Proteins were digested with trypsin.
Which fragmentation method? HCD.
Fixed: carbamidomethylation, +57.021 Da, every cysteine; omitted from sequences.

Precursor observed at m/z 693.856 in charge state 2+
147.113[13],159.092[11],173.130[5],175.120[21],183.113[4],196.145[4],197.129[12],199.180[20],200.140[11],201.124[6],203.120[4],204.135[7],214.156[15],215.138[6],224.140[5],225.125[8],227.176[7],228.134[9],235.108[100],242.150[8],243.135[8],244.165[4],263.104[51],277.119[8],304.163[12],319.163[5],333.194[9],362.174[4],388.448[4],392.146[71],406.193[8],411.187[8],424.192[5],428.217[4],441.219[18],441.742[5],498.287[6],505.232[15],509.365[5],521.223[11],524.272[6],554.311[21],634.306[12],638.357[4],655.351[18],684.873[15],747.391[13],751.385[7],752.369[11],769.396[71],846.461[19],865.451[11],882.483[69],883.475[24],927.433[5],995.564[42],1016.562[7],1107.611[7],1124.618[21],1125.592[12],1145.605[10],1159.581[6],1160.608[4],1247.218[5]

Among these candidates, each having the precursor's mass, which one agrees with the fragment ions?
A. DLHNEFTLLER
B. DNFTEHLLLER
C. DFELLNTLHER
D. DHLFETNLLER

Answer: C

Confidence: near certain
Fragment assignments: {"175.120": "y1", "197.129": "int TL-H2O", "199.180": "int LL-CO", "200.140": "int LN-CO", "215.138": "int TL", "225.125": "int EL-H2O", "227.176": "int LL", "228.134": "int LN", "235.108": "a2", "243.135": "int EL", "263.104": "b2", "277.119": "int FE", "304.163": "y2", "392.146": "b3", "424.192": "y3-NH3", "441.219": "y3", "441.742": "y7^2+", "498.287": "y8^2+", "505.232": "b4", "554.311": "y4", "655.351": "y5", "751.385": "y6-H2O", "752.369": "y6-NH3", "769.396": "y6", "865.451": "y7-NH3", "882.483": "y7", "995.564": "y8", "1124.618": "y9"}
Probably co-isolated: QLEGIVILDSDGK [z=2] - y1 147.113, y2 204.135, b2 242.150, y3 319.163, y4 406.193, b4 428.217, y5 521.223, y6 634.306, y7 747.391, y8 846.461, y10 1016.562, y11 1145.605